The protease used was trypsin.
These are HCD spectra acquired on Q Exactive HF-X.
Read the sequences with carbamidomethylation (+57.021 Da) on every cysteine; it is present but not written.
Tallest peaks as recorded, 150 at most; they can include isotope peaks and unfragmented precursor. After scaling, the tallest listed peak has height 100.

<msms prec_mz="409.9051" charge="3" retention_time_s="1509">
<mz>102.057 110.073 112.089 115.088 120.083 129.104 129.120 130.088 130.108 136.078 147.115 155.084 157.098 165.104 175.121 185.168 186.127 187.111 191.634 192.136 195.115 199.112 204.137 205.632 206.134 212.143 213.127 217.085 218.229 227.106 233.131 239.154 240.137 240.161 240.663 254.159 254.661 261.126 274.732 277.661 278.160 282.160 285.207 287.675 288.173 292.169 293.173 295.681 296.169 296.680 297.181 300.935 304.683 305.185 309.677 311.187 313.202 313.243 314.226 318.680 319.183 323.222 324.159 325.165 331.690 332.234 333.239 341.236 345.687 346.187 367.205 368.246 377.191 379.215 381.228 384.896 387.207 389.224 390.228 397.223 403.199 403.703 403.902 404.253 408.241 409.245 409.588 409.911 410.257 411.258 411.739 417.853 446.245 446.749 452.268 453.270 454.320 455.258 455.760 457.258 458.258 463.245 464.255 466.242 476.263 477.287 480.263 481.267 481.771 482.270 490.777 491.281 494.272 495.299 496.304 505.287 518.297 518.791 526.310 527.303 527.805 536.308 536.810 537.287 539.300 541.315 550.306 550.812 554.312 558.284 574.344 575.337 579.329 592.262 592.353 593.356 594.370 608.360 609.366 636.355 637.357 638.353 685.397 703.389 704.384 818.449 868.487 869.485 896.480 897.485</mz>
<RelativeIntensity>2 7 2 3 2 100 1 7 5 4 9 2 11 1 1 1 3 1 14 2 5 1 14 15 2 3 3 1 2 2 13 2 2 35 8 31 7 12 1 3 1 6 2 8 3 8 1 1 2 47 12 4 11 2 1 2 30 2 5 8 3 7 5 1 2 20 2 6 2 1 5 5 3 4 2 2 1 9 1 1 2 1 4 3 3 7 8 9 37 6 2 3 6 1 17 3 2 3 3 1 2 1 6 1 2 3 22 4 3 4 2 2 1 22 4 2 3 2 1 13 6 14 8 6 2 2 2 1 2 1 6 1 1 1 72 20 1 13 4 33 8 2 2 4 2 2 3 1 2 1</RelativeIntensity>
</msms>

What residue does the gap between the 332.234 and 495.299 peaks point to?
The gap is 163.065, which matches tyrosine (Y), residue mass 163.063.

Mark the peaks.
a2 at 129.104 | y5 at 592.353 | y5++ at 296.680 | b6 at 636.355 | b5++ at 254.159 | b3 at 313.202 | int(RPPE) at 480.263 | y4 at 495.299 | y5 iso1 at 593.356 | y3 at 332.234 | b4++ at 205.632 | y2 at 204.137 | y9++ at 536.308 | int(PY-CO) at 233.131 | a6 at 608.360 | y9-H2O++ at 527.303 | y5++ iso1 at 297.181 | int(PY) at 261.126 | b2 at 157.098 | y1 at 147.115 | int(PYK) at 389.224 | int(YK) at 292.169 | b6 iso1 at 637.357 | b6++ at 318.680 | y9++ iso1 at 536.810 | b5++ iso1 at 254.661 | y1-NH3 at 130.088 | y9-H2O++ iso1 at 527.805 | int(PYKG) at 446.245 | a2 iso1 at 130.108 | b7++ at 367.205 | int(PP) at 195.115 | int(PPE) at 324.159 | int(RPPE) iso1 at 481.267 | imm(Y) at 136.078 | y4 iso1 at 496.304 | y6-H2O at 703.389 | a6 iso1 at 609.366 | parent-H2O+++ at 403.902 | y2-H2O at 186.127 | y4-H2O at 477.287 | b6++ iso1 at 319.183 | imm(R-NH3) at 112.089 | int(PE) at 227.106 | b4++ iso1 at 206.134 | imm(E) at 102.057 | y8++ at 458.258 | y3 iso1 at 333.239 | b8 at 896.480 | a3 at 285.207 | y7 at 818.449 | int(YK) iso1 at 293.173 | b8 iso1 at 897.485 | b6-H2O++ at 309.677 | int(PYK) iso1 at 390.228 | y2-NH3 at 187.111 | int(PE-CO) at 199.112 | int(PPE) iso1 at 325.165

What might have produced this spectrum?
GVRPPEPYKGK
Probability correct: 99%